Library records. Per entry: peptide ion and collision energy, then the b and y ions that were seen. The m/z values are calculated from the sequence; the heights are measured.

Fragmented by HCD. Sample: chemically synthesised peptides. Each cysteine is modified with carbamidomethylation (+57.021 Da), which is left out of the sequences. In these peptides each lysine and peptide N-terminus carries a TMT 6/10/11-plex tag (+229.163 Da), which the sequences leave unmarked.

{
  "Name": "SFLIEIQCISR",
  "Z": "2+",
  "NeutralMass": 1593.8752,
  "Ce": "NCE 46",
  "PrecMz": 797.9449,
  "peaks": [[175.119, 5400, "y1"], [262.151, 1300, "y2"], [317.202, 7100, "b1"], [375.235, 900, "y3"], [464.271, 7300, "b2"], [535.266, 1000, "y4"], [577.355, 10000, "b3"], [663.324, 800, "y5"], [690.439, 5498, "b4"], [776.408, 2300, "y6"], [819.481, 7900, "b5"], [905.451, 900, "y7"], [932.565, 900, "b6"], [1018.535, 700, "y8"], [1060.624, 400, "b7"], [1131.619, 400, "y9"], [1278.688, 300, "y10"]]
}

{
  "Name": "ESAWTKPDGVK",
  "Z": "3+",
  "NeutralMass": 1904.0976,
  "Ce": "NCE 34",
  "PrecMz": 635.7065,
  "peaks": [[359.213, 1500, "b1"], [372.726, 200, "y5++"], [376.276, 1500, "y1"], [446.245, 700, "b2"], [475.344, 200, "y2"], [517.282, 900, "b3"], [532.366, 7402, "y3"], [551.355, 900, "y6++"], [581.337, 6001, "b6++"], [601.879, 1000, "y7++"], [629.863, 100, "b7++"], [647.393, 300, "y4"], [687.377, 10000, "b8++"], [694.919, 1000, "y8++"], [703.361, 900, "b4"], [715.888, 400, "b9++"], [730.437, 900, "y9++"], [744.445, 4600, "y5"], [765.422, 800, "b10++"], [773.953, 1899, "y10++"], [804.409, 600, "b5"], [1161.667, 200, "b6"]]
}

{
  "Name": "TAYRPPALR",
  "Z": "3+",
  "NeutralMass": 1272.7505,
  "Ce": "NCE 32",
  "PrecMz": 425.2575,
  "peaks": [[175.119, 4900, "y1"], [228.650, 300, "y4++"], [277.176, 1801, "y5++"], [288.203, 600, "y2"], [331.218, 700, "b1"], [359.240, 700, "y3"], [361.213, 4500, "b4++"], [402.255, 3201, "b2"], [409.740, 600, "b5++"], [436.759, 200, "y7++"], [456.293, 3799, "y4"], [472.277, 900, "y8++"], [493.785, 2900, "b7++"], [550.327, 2600, "b8++"], [553.346, 10000, "y5"], [565.318, 2800, "b3"], [721.419, 400, "b4"]]
}

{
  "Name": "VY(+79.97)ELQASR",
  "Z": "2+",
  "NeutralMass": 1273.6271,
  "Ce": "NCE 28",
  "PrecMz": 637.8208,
  "peaks": [[175.119, 10000, "y1"], [262.151, 5298, "y2"], [329.239, 4800, "b1"], [333.188, 8901, "y3"], [461.247, 2200, "y4"], [572.268, 600, "b2"], [574.331, 5601, "y5"], [701.311, 5601, "b3"], [814.395, 2400, "b4"], [942.453, 4500, "b5"], [946.403, 1801, "y7"], [1013.491, 2900, "b6"]]
}

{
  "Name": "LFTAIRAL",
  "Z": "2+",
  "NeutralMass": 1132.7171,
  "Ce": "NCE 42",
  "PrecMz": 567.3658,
  "peaks": [[132.102, 1300, "y1"], [203.139, 1600, "y2"], [343.254, 5400, "b1"], [359.240, 1300, "y3"], [466.300, 2300, "b6++"], [472.324, 600, "y4"], [490.323, 3301, "b2"], [543.361, 1100, "y5"], [591.370, 5898, "b3"], [644.409, 3301, "y6"], [662.407, 10000, "b4"], [775.492, 2300, "b5"], [791.477, 4600, "y7"]]
}

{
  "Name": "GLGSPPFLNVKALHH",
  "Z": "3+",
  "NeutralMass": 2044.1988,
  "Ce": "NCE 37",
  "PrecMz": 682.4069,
  "peaks": [[156.077, 10000, "y1"], [287.192, 600, "b1"], [293.136, 2000, "y2"], [400.276, 800, "b2"], [406.220, 300, "y3"], [457.297, 1400, "b3"], [467.295, 300, "y6++"], [477.257, 600, "y4"], [524.317, 300, "y7++"], [544.329, 7900, "b4"], [784.982, 3999, "b11++"], [820.500, 6201, "b12++"], [834.515, 700, "y5"], [877.042, 5000, "b13++"], [885.503, 2700, "b7"], [933.583, 300, "y6"], [945.572, 2200, "b14++"], [998.587, 800, "b8"], [1047.626, 700, "y7"], [1112.630, 700, "b9"], [1211.699, 300, "b10"]]
}